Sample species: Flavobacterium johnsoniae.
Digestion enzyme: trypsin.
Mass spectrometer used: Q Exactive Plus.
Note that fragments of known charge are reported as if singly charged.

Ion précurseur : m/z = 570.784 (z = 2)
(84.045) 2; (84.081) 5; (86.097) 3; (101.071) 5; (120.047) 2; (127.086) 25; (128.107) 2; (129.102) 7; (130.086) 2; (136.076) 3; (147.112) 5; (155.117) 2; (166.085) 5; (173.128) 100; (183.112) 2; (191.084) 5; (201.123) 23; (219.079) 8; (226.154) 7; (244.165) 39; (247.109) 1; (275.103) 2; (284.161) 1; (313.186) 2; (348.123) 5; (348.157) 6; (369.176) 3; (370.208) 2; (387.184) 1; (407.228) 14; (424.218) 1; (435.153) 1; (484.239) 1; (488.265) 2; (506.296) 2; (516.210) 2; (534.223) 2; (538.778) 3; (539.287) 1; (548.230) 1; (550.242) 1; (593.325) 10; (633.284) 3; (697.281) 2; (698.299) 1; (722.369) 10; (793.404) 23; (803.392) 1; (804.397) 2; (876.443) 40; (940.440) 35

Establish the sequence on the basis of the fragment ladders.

The precursor, m/z 570.784 with charge state 2+, has neutral mass 1139.553 Da.

y-ion ladder, read starting at the C-terminus, from H2O plus a proton (19.018):
y1 147.112: +128.094 = K
y2 244.165: +97.053 = P
y3 407.228: +163.063 = Y
y4 506.296: +99.068 = V
y5 593.325: +87.029 = S
y6 722.369: +129.044 = E
y7 793.404: +71.035 = A
y8 940.440: +147.036 = M(+15.99)
Remaining mass between the last y ion and MH+: 200.12 = a gap that may be L/I + S, or T + V (this step gives no order)

Reading from the N-terminal end, the b series starts at a proton (1.007):
b2 201.123: +200.116 = a gap that may be L/I + S, or T + V (this step gives no order)
b3 348.157: +147.034 = M(+15.99)

Partial sequence: <200.116>M[+15.9949]AESVYPK.

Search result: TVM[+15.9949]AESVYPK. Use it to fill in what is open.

Gap 200.116 -> TV (200.116)
The whole peptide comes to 1139.553 Da, against 1139.553 measured.

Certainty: 99%
Labelled peaks:
a2 173.128
y8-CH4SO 876.443
y2 244.165
y8 940.440
b2 201.123
y7 793.404
y3 407.228
y5 593.325
y6 722.369
internal-M[+15.9949]A 219.079
y1-H2O 129.102
y2-H2O 226.154
b3 348.157
imm(K-NH3) 84.081
y1 147.112
internal-M[+15.9949]AE 348.123
internal-M[+15.9949]A-CO 191.084
imm(Y) 136.076
y4 506.296
imm(E-H2O) 84.045
b2-H2O 183.112
y1-NH3 130.086
b3-CH4SO 284.161
internal-M[+15.9949]AES 435.153
internal-VM[+15.9949] 247.109
b5-CH4SO 484.239
internal-AESV 387.184